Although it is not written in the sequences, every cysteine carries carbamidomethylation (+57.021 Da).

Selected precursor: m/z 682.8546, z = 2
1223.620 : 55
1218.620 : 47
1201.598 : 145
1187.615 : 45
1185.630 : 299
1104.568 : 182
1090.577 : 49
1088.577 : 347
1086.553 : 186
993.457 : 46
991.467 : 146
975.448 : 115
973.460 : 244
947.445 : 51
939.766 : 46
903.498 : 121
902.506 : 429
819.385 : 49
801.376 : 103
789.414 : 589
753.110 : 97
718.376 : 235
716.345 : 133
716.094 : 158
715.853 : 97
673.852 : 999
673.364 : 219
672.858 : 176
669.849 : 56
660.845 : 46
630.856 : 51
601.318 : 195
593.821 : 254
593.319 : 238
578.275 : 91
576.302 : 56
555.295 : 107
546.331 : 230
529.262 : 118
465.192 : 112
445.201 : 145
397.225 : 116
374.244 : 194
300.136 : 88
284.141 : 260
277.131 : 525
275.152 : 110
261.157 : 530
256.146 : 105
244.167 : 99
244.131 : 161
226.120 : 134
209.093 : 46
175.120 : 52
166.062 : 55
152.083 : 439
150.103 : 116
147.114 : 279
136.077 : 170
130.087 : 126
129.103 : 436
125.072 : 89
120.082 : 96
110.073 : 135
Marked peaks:
| m/z | ion |
|---|---|
| 147.114 | y1 +K |
| 261.157 | y2 +N |
| 374.244 | y3 +L |
| 546.331 | y5 +TA |
| 718.376 | y7 +GD |
| 789.414 | y8 +A |
| 902.506 | y9 +I |
| 1088.577 | y10 +W |
| 1185.630 | y11 +P |
| 593.319 | y11++ |
| 277.131 | b2 +[Acetyl]-HP |
| 576.302 | b4 +WI |
| 819.385 | b7 +AGD |
| 991.467 | b9 +TA |
| 1104.568 | b10 +L |
| 129.103 | y1-H2O |
| 130.087 | y1-NH3 |
| 244.131 | y2-NH3 |
| 445.201 | b3-H2O |
| 801.376 | b7-H2O |
| 973.460 | b9-H2O |
| 1086.553 | b10-H2O |
| 152.083 | a1 |
| 673.852 | precursor-H2O++ |
| 256.146 | int(PW-CO) |
| 284.141 | int(PW) |
| 397.225 | int(PWI) |
| 110.073 | immonium H |
| 593.821 | y11++ 13C |
Peptide: [Acetyl]-HPWIAGDTALNK 99%
Formula: C62H93N17O18
Calculated monoisotopic mass: 1363.6884 Da
Cleavages seen: 9 of 11
Protein: Calcium/calmodulin-dependent protein kinase type 1D (CAMK1D, Q8IU85)
Measured neutral mass: 1363.695 Da
Order not shown by the fragments: G6-D7, T8-A9

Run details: Organism: Homo sapiens. Proteolytic enzyme: trypsin. Peptides were fragmented with HCD.